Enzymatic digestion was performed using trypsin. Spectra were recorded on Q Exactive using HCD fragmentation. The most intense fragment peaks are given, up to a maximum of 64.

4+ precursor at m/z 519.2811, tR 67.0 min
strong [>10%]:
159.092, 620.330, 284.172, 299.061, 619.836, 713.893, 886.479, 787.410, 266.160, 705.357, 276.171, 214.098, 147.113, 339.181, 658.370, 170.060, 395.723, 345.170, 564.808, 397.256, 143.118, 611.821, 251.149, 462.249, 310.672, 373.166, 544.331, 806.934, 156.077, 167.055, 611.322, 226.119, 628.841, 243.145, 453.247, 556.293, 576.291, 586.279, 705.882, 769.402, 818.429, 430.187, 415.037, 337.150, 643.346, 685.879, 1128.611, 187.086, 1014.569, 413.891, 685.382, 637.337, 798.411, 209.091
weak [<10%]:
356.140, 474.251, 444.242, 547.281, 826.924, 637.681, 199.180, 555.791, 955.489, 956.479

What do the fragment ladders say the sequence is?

The neutral mass is 2073.095 Da for the 4+ precursor at m/z 519.2811.

y series, read from the C-terminus, beginning at water plus a proton (19.018):
y1 147.113: +128.095 = K
y2 284.172: +137.059 = H
y3 397.256: +113.084 = L/I
y4 544.331: +147.075 = F
y5 658.370: +114.039 = N
y6 787.410: +129.040 = E
y7 886.479: +99.069 = V
y8 1014.569: +128.090 = K
y9 1128.611: +114.042 = N
Remainder from the last y ion to MH+: 945.49 = a gap, left open

Stepping through the b ions from the N-terminus, beginning from a proton (1.007):
b2 276.171: +275.164 = tentatively F + K, order unknown
b3 462.249: +186.078 = W
b5 705.357: +243.108 = tentatively D + K, or G + W, order unknown
b6 818.429: +113.072 = L/I

Between the cleavages of b 818.429 and y 1128.611, by the precursor mass: 128.07 = Q

The steps fix (275.164 Da)W(243.108 Da)LQNKVENFLHK, where a mass stands for residues that they leave open. L = Leu or Ile.

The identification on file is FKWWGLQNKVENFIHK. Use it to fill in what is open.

- FK: calculated 275.163, observed 275.164
- WG: calculated 243.101, observed 243.108
The whole peptide comes to 2073.095 Da, against 2073.095 measured.

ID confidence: 0.99
Peaks accounted for: {"147.113": "y1 +K", "284.172": "y2 +H", "397.256": "y3 +I", "544.331": "y4 +F", "658.370": "y5 +N", "787.410": "y6 +E", "886.479": "y7 +V", "1014.569": "y8 +K", "1128.611": "y9 +N", "564.808": "y9++", "628.841": "y10++ +Q", "685.382": "y11++ +L", "713.893": "y12++ +G", "806.934": "y13++ +W", "276.171": "b2 +FK", "462.249": "b3 +W", "705.357": "b5 +WG", "818.429": "b6 +L", "643.346": "b15+++", "266.160": "y2-H2O", "769.402": "y6-H2O", "556.293": "y9-NH3++", "619.836": "y10-H2O++", "620.330": "y10-NH3++", "798.411": "y13-NH3++", "444.242": "b3-H2O", "955.489": "b15-H2O++", "243.145": "internal NK", "251.149": "internal IH", "345.170": "internal WW-CO", "373.166": "internal WW", "430.187": "internal WWG", "159.092": "imm(W)", "685.879": "y11++ 13C"}